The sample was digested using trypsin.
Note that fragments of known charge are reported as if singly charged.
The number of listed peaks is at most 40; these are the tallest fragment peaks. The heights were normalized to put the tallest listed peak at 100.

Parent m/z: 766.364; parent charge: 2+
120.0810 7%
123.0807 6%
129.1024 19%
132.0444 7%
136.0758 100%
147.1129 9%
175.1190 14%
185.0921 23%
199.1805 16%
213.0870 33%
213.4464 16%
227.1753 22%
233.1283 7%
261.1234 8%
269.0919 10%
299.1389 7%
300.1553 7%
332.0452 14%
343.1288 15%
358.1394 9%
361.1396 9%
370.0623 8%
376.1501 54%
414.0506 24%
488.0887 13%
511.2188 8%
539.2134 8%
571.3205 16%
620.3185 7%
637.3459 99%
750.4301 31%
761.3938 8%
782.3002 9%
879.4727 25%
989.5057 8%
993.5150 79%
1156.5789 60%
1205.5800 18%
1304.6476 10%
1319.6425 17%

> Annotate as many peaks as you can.
y1 +R = 175.12; y5 = 637.35; y6 +I = 750.43; y7 +E = 879.47; y8 +N = 993.52; y9 +Y = 1156.58; y10 +Y = 1319.64; b2 +DP = 213.09; b3 +Y = 376.15; b4 +Y = 539.21; b6 +NE = 782.30; y5-NH3 = 620.32; b3-H2O = 358.14; a2 = 185.09; a4 = 511.22; int(PY-CO) = 233.13; int(PY) = 261.12; Imm-F = 120.08; Imm-Y = 136.08

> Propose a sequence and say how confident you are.
  DPYYNEIPAFFR (prob. 0.99)

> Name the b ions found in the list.
b2, b3, b4 and b6.

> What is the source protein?
Flavin mononucleotide hydrolase 1, chloroplatic-like (LOC107761661, A0AC58SG72, Nicotiana tabacum), residues 68 to 79.

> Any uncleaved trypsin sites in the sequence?
No site was missed.

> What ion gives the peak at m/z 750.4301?
The ion y6 accounts for m/z 750.4301: the last 6 residues (IPAFFR), charge 1+.